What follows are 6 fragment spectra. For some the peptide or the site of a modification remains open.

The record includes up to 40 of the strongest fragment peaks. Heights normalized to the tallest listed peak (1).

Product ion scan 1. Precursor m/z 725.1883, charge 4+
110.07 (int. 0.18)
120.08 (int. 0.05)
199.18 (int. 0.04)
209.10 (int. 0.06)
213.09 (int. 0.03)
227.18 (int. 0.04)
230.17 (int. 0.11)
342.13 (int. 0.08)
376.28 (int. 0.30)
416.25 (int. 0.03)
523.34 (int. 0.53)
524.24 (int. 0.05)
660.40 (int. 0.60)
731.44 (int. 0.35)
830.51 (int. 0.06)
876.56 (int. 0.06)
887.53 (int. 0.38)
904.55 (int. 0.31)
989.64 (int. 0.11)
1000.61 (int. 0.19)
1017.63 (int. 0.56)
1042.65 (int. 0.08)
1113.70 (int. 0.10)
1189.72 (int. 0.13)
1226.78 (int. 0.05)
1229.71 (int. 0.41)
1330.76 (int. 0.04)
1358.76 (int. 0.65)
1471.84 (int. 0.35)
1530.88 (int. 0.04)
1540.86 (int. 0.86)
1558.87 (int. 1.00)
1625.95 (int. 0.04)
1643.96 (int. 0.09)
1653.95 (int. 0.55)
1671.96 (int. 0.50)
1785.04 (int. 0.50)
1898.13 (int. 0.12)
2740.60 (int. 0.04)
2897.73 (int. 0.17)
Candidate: [TMT6plex]-STK[TMT6plex]EIPDEISILLLGVAHFK[TMT6plex]
Certainty: 99%
Other candidates: none
Theoretical neutral mass: 2896.7246 Da
Mass error: -0.2 ppm
Backbone bonds with an ion: 15 of 19
Order taken from the database: S1-E4, P6-D7
Interpreted peaks:
376.28 → y1
523.34 → y2
660.40 → y3
731.44 → y4
830.51 → y5
887.53 → y6
1000.61 → y7
1113.70 → y8
1226.78 → y9
904.55 → b4
1017.63 → b5
1229.71 → b7
1358.76 → b8
1471.84 → b9
1558.87 → b10
1671.96 → b11
1785.04 → b12
1898.13 → b13
1540.86 → b10-H2O
1653.95 → b11-H2O
876.56 → a4
989.64 → a5
1330.76 → a8
1530.88 → a10
1643.96 → a11
2897.73 → parent
199.18 → internal-IL-CO
209.10 → internal-AH
213.09 → internal-PD
227.18 → internal-IL
342.13 → internal-PDE
110.07 → imm(H)
120.08 → imm(F)
230.17 → cleaved tag

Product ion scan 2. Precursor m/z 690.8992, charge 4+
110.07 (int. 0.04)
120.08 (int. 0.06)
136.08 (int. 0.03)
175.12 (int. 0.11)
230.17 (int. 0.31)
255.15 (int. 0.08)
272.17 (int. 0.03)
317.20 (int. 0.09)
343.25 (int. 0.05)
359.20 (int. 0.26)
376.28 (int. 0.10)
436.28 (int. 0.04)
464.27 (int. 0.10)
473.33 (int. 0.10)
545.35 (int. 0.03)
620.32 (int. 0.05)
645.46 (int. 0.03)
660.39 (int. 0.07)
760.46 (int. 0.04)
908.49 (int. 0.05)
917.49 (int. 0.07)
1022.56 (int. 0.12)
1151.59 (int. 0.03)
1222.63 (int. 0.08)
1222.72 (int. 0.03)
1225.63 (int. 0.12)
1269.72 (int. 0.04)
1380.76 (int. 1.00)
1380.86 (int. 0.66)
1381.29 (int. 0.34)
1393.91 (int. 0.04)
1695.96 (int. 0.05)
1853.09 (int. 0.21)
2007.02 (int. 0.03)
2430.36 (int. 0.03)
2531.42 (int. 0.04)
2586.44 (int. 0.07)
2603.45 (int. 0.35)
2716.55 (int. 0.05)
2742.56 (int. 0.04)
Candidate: [TMT6plex]-TTIFTDAK[TMT6plex]ESSTVFELK[TMT6plex]R
Certainty: 90%
Other candidates: none
Theoretical neutral mass: 2759.5678 Da
Mass error: -0.0 ppm
Backbone bonds with an ion: 5 of 17
Order taken from the database: T2-I3, F4-D6, A7-E15, L16-K17
Interpreted peaks:
175.12 → y1
645.46 → y3
1853.09 → y12
2430.36 → y17
545.35 → b3
908.49 → b6
120.08 → imm(F)
230.17 → cleaved tag

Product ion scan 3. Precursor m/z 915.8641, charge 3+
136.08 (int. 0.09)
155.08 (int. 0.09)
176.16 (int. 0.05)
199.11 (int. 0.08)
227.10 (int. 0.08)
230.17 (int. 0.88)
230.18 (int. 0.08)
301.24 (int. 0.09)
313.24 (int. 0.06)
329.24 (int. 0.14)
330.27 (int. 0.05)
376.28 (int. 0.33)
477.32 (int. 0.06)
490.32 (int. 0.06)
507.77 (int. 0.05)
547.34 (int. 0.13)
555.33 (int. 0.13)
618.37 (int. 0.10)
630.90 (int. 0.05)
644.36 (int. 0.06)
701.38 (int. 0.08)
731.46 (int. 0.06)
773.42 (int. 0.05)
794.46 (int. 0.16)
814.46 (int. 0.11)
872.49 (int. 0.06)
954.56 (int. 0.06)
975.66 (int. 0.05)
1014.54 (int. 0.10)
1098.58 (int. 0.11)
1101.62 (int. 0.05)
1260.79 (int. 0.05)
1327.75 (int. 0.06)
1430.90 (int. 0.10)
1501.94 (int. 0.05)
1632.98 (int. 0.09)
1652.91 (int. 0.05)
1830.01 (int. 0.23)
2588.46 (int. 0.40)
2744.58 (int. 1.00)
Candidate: [TMT6plex]-SGAAQGLAEVMAGLGVEK[TMT6plex]LEK[TMT6plex]
Certainty: 99%
Other candidates: none
Theoretical neutral mass: 2744.5715 Da
Mass error: -0.4 ppm
Backbone bonds with an ion: 10 of 20
Order taken from the database: S1-Q5, A8-E9, G13-L14, G15-E17, K18-E20
Interpreted peaks:
376.28 → y1
975.66 → y4
1260.79 → y7
630.90 → y7^2+
1430.90 → y9
1501.94 → y10
1632.98 → y11
644.36 → b5
701.38 → b6
814.46 → b7
1014.54 → b9
230.17 → cleaved tag

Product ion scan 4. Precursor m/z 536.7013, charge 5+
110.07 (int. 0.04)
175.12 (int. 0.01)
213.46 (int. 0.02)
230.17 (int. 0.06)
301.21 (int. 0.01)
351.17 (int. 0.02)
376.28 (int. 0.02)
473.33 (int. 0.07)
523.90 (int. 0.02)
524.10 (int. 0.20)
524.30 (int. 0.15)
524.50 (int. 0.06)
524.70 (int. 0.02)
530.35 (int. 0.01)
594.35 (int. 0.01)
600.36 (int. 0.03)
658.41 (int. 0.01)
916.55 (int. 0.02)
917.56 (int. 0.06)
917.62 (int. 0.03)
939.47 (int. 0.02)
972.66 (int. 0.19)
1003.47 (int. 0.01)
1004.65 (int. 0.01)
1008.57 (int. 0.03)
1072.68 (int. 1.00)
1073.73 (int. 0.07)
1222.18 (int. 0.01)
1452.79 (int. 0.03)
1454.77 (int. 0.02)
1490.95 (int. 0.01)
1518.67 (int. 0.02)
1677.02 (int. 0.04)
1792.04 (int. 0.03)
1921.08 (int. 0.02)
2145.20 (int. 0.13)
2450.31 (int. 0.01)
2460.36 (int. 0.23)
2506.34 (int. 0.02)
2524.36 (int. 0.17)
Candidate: [TMT6plex]-RPM[Oxidation]EEDGEEK[TMT6plex]SPSK[TMT6plex]K[TMT6plex]
Certainty: 90%
Other candidates: none
Theoretical neutral mass: 2678.4721 Da
Mass error: -0.7 ppm
Backbone bonds with an ion: 7 of 14
Order taken from the database: R1-E4, G7-E8, E9-K10, P12-K14
Interpreted peaks:
376.28 → y1
917.62 → y4
1004.65 → y5
1490.95 → y7
1677.02 → y9
1792.04 → y10
1921.08 → y11
1003.47 → b6
939.47 → b6-CH4SO
523.90 → parent-CH4SO^5+
230.17 → cleaved tag

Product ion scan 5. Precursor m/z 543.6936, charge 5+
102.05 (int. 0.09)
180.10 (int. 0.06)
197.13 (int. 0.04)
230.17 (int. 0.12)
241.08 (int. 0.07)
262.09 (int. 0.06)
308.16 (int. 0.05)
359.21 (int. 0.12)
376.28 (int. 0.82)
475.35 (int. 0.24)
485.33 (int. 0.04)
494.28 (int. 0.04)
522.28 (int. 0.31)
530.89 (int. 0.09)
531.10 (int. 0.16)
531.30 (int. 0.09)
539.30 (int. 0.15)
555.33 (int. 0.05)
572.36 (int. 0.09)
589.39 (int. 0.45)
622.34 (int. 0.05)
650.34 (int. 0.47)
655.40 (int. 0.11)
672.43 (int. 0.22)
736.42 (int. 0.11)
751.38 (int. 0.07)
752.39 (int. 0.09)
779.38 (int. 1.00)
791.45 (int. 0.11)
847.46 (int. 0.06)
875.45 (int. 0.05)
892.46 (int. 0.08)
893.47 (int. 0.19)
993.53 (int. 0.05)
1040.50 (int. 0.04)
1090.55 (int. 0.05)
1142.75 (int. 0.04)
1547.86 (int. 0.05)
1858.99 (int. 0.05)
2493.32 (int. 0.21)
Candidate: [TMT6plex]-K[TMT6plex]M[Oxidation]K[TMT6plex]DTDNEEEIREAFR
Certainty: 60%
Other candidates: another sequence or form (prob. 40%)
Interpreted peaks:
522.28 → y4
791.45 → y6
847.46 → b15^3+
1142.75 → b4-CH4SO
530.89 → parent-CH4SO^5+
102.05 → imm(E)
230.17 → cleaved tag
531.10 → parent-CH4SO^5+ M+1
531.30 → parent-CH4SO^5+ M+2

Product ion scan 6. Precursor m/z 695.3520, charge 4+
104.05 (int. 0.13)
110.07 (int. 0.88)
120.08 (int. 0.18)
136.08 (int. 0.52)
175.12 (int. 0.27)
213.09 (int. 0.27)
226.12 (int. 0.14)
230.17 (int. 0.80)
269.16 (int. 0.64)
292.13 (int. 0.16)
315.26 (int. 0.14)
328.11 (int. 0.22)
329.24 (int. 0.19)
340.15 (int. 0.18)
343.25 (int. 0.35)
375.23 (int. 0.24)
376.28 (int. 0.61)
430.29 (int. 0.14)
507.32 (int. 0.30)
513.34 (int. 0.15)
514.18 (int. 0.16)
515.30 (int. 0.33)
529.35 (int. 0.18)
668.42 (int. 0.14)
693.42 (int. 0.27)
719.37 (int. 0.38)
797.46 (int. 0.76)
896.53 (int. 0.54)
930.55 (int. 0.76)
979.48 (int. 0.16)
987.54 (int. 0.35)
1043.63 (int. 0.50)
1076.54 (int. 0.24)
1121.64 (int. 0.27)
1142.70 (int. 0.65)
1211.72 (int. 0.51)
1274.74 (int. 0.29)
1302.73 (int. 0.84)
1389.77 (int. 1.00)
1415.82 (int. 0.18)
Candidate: [TMT6plex]-MK[TMT6plex]PDIVC[Carbamidomethyl]IPDDADMGTADSLR
Certainty: 90%
Other candidates: none
Theoretical neutral mass: 2777.3804 Da
Mass error: -0.5 ppm
Backbone bonds with an ion: 8 of 20
Order taken from the database: M1-D4, P9-M14, G15-D18, S19-L20
Interpreted peaks:
175.12 → y1
375.23 → y3
719.37 → y7
930.55 → b4
1043.63 → b5
1142.70 → b6
1302.73 → b7
1415.82 → b8
1274.74 → a7
328.11 → internal-PDD
514.18 → internal-PDDAD
104.05 → imm(M)
230.17 → cleaved tag

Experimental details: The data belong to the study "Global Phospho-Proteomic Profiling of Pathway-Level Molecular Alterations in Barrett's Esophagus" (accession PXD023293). The analysed material came from Homo sapiens. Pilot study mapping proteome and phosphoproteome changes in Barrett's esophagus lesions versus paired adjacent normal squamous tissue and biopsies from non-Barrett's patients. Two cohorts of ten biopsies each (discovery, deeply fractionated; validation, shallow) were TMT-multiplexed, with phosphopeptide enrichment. Proteolytic enzyme: trypsin. The instrument in this experiment was Q Exactive HF-X. Peaks come from MaxQuant's processed lists, in which most multiply charged fragments are given as 1+.